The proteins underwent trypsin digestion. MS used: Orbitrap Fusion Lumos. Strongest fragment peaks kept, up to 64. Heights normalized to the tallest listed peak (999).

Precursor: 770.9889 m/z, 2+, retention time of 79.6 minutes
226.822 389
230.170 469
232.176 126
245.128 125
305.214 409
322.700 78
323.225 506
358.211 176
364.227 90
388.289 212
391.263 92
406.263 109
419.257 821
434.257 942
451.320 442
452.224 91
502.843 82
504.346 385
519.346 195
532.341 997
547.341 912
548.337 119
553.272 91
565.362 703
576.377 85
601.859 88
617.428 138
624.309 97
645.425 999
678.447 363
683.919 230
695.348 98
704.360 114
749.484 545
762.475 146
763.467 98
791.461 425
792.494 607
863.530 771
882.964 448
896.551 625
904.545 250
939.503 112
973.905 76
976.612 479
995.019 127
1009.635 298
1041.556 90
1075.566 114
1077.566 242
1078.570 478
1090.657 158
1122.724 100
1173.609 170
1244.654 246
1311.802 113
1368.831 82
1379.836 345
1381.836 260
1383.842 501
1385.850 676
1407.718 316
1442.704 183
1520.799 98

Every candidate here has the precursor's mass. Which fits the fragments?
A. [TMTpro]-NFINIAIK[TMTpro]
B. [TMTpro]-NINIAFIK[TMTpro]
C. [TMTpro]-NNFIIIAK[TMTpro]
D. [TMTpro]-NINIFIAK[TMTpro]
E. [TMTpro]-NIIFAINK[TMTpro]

E
How many b and y ions does each candidate match? 4 for A, 6 for B, 4 for C, 6 for D and 14 for E.

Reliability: confident
Assigned peaks: y1 at 451.320; y2 at 565.362; y3 at 678.447; y4 at 749.484; y5 at 896.551; y6 at 1009.635; y7 at 1122.724; b1 at 419.257; b2 at 532.341; b3 at 645.425; b4 at 792.494; b5 at 863.530; b6 at 976.612; b7 at 1090.657; y2-NH3 at 548.337; a1 at 391.263; a2 at 504.346; a3 at 617.428; precursor-NH3²⁺ at 762.475; cleaved tag at 305.214